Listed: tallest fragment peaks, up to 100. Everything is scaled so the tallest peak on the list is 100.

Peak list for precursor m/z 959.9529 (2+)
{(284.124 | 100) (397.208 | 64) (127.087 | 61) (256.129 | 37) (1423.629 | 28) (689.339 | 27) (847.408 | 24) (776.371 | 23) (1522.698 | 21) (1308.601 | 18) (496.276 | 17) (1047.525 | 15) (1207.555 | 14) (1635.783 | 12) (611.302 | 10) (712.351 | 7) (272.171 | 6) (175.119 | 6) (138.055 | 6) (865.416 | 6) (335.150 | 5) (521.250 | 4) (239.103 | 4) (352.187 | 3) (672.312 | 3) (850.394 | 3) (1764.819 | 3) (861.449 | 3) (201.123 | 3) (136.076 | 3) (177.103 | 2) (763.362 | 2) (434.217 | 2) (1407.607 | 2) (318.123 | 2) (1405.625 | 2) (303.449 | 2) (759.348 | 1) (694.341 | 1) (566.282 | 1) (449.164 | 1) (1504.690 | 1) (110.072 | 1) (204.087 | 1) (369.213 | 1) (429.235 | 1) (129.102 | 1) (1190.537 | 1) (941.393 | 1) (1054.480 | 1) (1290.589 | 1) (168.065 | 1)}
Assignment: [Carbamidomethyl]-PEIVDTC[Carbamidomethyl]SLASPASVC[Carbamidomethyl]R
Estimated probability: 0.85
Also possible: none
PTMs: carbamidomethylation on the N-terminus, carbamidomethylation on C7 and carbamidomethylation on C16
Elemental formula: C78H131N23O29S2
Error: -0.6 ppm
Matched intensity: 91%
Bonds covered: 14 of 16
Observed mass: 1917.891 Da
Assignments: 175.12 (y1+), 335.15 (y2+), 434.22 (y3+), 521.25 (y4+), 689.34 (y6+), 776.37 (y7+), 847.41 (y8+), 1047.53 (y10+), 1207.56 (y11+), 1308.60 (y12+), 1423.63 (y13+), 1522.70 (y14+), 1635.78 (y15+), 1764.82 (y16+), 284.12 (b2+), 397.21 (b3+), 496.28 (b4+), 611.30 (b5+), 712.35 (b6+), 318.12 (y2-NH3+), 672.31 (y6-NH3+), 759.35 (y7-NH3+), 1190.54 (y11-NH3+), 1290.59 (y12-H2O+), 1405.63 (y13-H2O+), 1504.69 (y14-H2O+), 694.34 (b6-H2O+), 1054.48 (b9-H2O+), 127.09 (a1+), 256.13 (a2+), 369.21 (a3+), 201.12 (internal-SL), 429.24 (internal-IVDT)

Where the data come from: The sample material stems from Homo sapiens. Experimental condition: material: sputum. Digest: trypsin. Acquired on Q Exactive HF.